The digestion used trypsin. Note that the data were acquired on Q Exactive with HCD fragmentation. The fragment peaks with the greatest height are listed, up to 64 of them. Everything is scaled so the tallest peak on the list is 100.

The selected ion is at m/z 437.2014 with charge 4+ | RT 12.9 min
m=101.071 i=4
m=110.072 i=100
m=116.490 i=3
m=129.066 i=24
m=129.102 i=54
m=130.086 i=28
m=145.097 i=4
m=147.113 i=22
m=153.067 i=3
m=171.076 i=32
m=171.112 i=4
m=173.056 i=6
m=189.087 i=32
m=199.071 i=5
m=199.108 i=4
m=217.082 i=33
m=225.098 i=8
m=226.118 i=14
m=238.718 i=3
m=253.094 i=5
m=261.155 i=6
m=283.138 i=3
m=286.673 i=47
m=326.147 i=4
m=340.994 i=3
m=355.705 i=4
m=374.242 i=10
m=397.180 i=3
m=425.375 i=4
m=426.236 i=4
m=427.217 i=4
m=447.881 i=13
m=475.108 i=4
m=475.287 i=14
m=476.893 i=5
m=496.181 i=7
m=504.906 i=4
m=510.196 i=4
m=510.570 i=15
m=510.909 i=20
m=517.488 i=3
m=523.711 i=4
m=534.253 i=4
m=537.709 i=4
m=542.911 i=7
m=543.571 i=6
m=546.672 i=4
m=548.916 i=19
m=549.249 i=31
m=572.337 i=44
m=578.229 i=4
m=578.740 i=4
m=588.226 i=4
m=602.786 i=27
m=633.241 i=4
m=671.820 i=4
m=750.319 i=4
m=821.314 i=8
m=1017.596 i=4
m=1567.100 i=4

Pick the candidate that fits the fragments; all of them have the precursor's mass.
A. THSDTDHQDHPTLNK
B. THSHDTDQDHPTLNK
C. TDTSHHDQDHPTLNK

The answer is C. Number of matched b and y ions: 9 for A, 10 for B and 13 for C.

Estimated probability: 99%
What each peak is:
101.071,imm. Q
110.072,imm. H
129.102,y(1)-H2O
130.086,y(1)-NH3
147.113,y(1)
171.112,internal PT-CO
189.087,a(2)
199.071,b(2)-H2O
199.108,internal PT
217.082,b(2)
225.098,internal SH
253.094,internal HD
261.155,y(2)
286.673,y(5)^2
326.147,internal TSH
374.242,y(3)
426.236,internal PTLN
447.881,y(11)^3
475.287,y(4)
476.893,y(12)^3
496.181,internal HDQD
510.196,b(9)-H2O^2
510.570,y(13)^3
510.909,y(13)^3+i
534.253,y(9)^2
548.916,y(14)^3
549.249,y(14)^3+i
572.337,y(5)
602.786,y(10)^2